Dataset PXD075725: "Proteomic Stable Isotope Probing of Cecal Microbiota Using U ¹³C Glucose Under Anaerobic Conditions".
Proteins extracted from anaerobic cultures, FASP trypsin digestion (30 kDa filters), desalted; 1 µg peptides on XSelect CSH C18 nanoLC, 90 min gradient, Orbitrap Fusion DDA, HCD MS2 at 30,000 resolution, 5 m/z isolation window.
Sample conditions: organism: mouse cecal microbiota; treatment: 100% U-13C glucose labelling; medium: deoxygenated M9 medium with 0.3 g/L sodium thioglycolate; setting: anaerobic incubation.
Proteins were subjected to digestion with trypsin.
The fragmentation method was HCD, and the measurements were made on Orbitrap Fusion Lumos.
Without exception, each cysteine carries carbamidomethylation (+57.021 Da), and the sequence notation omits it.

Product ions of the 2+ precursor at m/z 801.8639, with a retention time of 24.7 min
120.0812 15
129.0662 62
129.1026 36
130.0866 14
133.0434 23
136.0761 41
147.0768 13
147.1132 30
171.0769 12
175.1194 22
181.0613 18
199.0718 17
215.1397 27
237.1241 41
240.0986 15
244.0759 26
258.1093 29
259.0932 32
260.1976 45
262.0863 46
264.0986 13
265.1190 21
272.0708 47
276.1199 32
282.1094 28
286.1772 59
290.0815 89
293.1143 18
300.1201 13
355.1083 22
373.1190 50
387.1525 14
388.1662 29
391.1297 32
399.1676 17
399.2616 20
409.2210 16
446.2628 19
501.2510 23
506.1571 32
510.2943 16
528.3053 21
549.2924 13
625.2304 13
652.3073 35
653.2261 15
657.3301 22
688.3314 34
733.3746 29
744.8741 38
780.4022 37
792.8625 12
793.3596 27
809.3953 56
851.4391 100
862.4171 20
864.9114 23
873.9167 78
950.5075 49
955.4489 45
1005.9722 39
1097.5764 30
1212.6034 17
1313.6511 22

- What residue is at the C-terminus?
  It is arginine (R).

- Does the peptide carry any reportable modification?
  No.

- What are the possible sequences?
  CETDFVAKNESFR [99%]

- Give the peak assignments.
  immonium F (120.0812) | a(1) (133.0434) | y(1) (175.1194) | a(2) (262.0863) | b(2)-H2O (272.0708) | b(2) (290.0815) | b(3)-H2O (373.1190) | b(3) (391.1297) | y(3) (409.2210) | b(4) (506.1571) | y(9)++ (549.2924) | a(5) (625.2304) | y(5) (652.3073) | b(5) (653.2261) | y(11)++ (657.3301) | y(6) (780.4022) | precursor-H2O++ (792.8625) | precursor-NH3++ (793.3596) | y(7) (851.4391) | y(8) (950.5075) | y(9) (1097.5764) | y(10) (1212.6034) | y(11) (1313.6511)